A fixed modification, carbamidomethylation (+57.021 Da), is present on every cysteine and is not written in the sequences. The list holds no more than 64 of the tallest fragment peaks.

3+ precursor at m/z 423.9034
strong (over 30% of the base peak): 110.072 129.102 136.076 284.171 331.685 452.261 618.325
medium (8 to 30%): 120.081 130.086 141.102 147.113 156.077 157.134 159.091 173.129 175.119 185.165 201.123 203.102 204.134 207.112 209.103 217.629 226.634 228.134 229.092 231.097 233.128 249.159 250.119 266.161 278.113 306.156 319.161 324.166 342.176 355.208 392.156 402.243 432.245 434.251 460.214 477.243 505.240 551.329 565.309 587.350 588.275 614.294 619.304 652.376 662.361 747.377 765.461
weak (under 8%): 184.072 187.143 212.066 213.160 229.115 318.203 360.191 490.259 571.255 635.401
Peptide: INNYLTVPAHK
Confidence in the match: 0.99
Modified residues: none
Molecular formula: C58H92N16O16
Calculated mass: 1268.6877 Da
Bonds covered: 9 of 10
Marked peaks:
110.07 immonium H
129.10 y1-H2O
130.09 y1-NH3
136.08 immonium Y
147.11 y1
173.13 TV-CO internal
201.12 TV internal
209.10 AH internal
226.63 y4++
228.13 b2
229.09 NN internal
250.12 NY-CO internal
266.16 y2-H2O
278.11 NY internal
284.17 y2
306.16 PAH internal
324.17 b3-H2O
342.18 b3
355.21 y3
392.16 NNY internal
434.25 y4-H2O
452.26 y4
477.24 a4
505.24 b4
551.33 y5
618.33 b5
652.38 y6
765.46 y7

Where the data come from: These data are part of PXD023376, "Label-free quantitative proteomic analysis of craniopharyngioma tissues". The sample was prepared from Homo sapiens. Recorded for this sample: material: tumor tissue; clinical group: papillary craniopharyngioma. The proteins underwent trypsin digestion. Instrument: Q Exactive Plus (fragmentation by HCD).